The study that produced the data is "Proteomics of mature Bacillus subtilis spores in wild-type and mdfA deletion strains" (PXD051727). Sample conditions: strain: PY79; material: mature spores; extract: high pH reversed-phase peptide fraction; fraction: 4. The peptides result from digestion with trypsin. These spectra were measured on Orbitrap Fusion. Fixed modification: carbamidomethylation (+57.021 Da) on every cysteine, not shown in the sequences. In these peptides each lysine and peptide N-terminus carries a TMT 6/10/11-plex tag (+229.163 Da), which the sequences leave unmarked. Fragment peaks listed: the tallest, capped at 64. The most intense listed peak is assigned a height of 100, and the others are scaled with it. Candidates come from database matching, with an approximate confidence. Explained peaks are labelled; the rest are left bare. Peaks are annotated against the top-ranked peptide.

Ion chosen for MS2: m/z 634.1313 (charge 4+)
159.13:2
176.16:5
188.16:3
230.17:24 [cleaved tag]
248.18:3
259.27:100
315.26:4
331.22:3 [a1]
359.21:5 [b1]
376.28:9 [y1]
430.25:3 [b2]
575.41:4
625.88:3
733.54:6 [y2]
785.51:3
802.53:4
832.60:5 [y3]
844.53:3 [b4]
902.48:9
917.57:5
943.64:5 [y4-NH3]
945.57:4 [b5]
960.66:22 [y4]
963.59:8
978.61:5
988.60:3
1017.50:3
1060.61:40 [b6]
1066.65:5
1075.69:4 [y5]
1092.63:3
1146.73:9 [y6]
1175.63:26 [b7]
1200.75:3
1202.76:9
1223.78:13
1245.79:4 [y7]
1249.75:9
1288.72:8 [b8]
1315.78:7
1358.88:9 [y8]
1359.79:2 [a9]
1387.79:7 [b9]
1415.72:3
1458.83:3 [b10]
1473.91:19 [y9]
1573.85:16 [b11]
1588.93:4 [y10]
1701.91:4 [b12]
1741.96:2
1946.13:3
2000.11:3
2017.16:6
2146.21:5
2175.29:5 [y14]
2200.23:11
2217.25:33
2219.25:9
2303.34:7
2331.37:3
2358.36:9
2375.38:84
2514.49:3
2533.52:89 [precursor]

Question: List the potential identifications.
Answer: EAGKTN[Deamidated]DLVADQVKK (0.99)

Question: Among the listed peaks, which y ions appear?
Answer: y1, y2, y3, y4, y5, y6, y7, y8, y9, y10 and y14.

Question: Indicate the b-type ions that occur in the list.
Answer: b1, b2, b4, b5, b6, b7, b8, b9, b10, b11 and b12.

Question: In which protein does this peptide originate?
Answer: Triosephosphate isomerase (tpiA, P27876), residues 135 to 149.

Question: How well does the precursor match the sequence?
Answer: Expected m/z 634.1306; deviation +1.0 ppm.